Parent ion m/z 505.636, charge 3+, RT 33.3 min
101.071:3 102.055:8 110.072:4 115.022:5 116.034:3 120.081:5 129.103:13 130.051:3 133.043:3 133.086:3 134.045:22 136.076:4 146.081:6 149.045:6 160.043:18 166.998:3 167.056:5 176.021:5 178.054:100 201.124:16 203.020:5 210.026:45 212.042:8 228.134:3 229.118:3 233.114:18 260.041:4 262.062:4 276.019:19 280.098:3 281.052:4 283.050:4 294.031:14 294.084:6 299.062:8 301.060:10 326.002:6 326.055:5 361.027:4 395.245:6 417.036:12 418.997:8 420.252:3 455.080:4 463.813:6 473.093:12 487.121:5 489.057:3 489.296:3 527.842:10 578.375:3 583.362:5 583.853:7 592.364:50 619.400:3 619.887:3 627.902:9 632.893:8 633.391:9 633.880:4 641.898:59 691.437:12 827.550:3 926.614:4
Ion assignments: [(101.07, "Q immonium"), (102.06, "E immonium"), (116.03, "y(1)-H2O"), (134.05, "y(1)"), (233.11, "y(2)"), (463.81, "b(8)++"), (527.84, "b(9)++"), (583.36, "b(10)-H2O++"), (583.85, "b(10)-NH3++"), (592.36, "b(10)++"), (632.89, "b(11)-H2O++"), (633.39, "b(11)-NH3++"), (641.90, "b(11)++"), (691.44, "b(12)++"), (827.55, "b(7)"), (926.61, "b(8)")]
ID: TRKIKTVVQEVVD
Confidence: secure
Formula: C66H119N19O21; Explained intensity: 34%; Observed mass: 1513.886 Da; Stretches of unproven order: T1-V7

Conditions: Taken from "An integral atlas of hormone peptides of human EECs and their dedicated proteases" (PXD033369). In terms of species, the sample is from Homo sapiens. Experimental condition: genotype: wild type. Which protease was used? None; the peptides were measured undigested. Spectrometer: Orbitrap Exploris 480.